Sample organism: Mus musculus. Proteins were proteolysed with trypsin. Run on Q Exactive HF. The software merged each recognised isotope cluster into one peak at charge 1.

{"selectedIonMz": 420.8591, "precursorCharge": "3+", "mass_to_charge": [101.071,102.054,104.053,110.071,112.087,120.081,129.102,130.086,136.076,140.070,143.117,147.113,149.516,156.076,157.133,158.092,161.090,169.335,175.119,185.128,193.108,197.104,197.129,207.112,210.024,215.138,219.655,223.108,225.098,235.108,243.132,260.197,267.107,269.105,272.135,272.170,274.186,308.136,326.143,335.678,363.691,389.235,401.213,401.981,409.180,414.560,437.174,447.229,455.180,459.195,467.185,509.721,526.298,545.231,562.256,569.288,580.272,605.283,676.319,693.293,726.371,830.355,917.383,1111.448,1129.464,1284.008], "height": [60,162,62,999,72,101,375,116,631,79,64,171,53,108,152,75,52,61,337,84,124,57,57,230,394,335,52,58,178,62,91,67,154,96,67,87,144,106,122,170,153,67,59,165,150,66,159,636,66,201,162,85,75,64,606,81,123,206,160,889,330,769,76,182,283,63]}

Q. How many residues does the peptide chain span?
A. 11 amino acid residues.

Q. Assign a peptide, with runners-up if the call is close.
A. IETSHMDGTNR (prob. 0.99)

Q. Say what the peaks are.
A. 175.119 -> y1; 447.229 -> y4; 562.256 -> y5; 693.293 -> y6; 830.355 -> y7; 917.383 -> y8; 459.195 -> y8++; 509.721 -> y9++; 243.132 -> b2; 158.092 -> y1-NH3; 272.135 -> y2-NH3; 545.231 -> y5-NH3; 1129.464 -> y10-H2O; 215.138 -> a2; 197.104 -> int SH-CO; 225.098 -> int SH; 269.105 -> int HM; 308.136 -> int TSH-H2O; 326.143 -> int TSH; 102.054 -> immonium E; 104.053 -> immonium M; 110.071 -> immonium H; 112.087 -> immonium R-NH3

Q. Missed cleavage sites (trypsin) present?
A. There are none.

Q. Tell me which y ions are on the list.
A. y1, y4, y5, y6, y7, y8 and y9.